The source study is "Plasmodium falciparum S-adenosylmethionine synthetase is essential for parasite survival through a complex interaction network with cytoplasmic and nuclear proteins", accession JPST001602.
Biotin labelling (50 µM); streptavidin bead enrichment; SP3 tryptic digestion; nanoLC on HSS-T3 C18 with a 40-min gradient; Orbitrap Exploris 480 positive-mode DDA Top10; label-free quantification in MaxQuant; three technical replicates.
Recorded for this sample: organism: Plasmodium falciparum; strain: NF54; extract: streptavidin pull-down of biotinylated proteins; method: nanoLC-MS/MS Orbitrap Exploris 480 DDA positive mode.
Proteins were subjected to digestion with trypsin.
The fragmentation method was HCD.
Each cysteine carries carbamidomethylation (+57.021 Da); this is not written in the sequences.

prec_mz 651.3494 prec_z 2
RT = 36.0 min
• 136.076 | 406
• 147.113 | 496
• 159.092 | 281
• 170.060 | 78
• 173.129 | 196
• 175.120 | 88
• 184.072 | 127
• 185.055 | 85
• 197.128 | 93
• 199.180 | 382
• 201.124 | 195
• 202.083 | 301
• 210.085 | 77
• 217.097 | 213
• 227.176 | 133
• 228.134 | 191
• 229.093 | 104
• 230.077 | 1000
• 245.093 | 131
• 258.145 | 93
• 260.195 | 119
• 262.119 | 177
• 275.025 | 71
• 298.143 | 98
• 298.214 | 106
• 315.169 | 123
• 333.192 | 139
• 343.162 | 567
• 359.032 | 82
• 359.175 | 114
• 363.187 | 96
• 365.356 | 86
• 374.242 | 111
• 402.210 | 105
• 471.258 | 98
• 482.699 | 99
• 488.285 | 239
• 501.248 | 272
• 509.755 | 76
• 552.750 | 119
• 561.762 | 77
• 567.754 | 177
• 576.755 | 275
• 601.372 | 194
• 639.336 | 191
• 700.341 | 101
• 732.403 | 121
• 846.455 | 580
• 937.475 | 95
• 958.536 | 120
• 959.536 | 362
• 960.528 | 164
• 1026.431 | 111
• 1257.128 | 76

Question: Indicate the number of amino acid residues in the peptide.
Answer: Its length is 11 residues.

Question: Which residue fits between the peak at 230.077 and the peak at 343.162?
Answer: They sit 113.085 apart, and that matches leucine or isoleucine (L/I) (residue mass 113.084).

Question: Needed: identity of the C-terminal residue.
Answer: Lysine, K.

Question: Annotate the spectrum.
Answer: 147.113 y1, 260.195 y2, 374.242 y3, 488.285 y4, 601.372 y5, 732.403 y6, 846.455 y7, 959.536 y8, 230.077 b2, 343.162 b3, 471.258 y4-NH3, 202.083 a2, 315.169 a3, 199.180 internal LI-CO, 227.176 internal LI, 228.134 internal IN, 229.093 internal NN, 359.175 internal INM

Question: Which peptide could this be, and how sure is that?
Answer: NDLINMINNIK (confidence 99%)

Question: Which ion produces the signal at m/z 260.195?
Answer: At m/z 260.195: y2, corresponding to the last 2 residues (IK), charge 1+.

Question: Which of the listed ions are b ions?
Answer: b2 and b3.